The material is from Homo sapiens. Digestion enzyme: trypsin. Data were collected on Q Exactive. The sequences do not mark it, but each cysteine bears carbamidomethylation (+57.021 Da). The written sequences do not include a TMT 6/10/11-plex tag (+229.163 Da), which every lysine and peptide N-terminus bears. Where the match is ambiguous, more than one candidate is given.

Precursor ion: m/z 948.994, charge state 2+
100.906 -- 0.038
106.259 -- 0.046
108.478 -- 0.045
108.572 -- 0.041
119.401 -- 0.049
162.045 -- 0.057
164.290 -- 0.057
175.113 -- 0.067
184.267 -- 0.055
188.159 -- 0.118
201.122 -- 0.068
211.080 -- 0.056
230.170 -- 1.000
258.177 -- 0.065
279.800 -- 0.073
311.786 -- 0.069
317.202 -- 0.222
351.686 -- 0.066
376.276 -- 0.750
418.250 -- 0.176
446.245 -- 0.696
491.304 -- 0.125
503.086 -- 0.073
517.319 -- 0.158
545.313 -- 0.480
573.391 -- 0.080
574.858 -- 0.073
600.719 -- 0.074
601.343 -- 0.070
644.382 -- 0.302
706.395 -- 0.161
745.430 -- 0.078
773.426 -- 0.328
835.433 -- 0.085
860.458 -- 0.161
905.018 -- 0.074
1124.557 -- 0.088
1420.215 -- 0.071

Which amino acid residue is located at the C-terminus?
K = lysine.

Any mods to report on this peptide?
Negative.

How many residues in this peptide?
It contains 13 residues.

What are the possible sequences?
SEVVESTTESQDK (confidence 0.99)

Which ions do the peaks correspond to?
tag ion	230.170
b1	317.202
y1	376.276
a2	418.250
b2	446.245
y2	491.304
a3	517.319
b3	545.313
y3-H2O	601.343
b4	644.382
y4	706.395
a5	745.430
b5	773.426
y5	835.433
b6	860.458
y8	1124.557

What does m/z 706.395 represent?
m/z 706.395: y4, the last 4 residues (SQDK), charge 1+.

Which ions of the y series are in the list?
y1, y2, y4, y5 and y8.

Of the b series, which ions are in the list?
b1, b2, b3, b4, b5 and b6.

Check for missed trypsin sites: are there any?
No.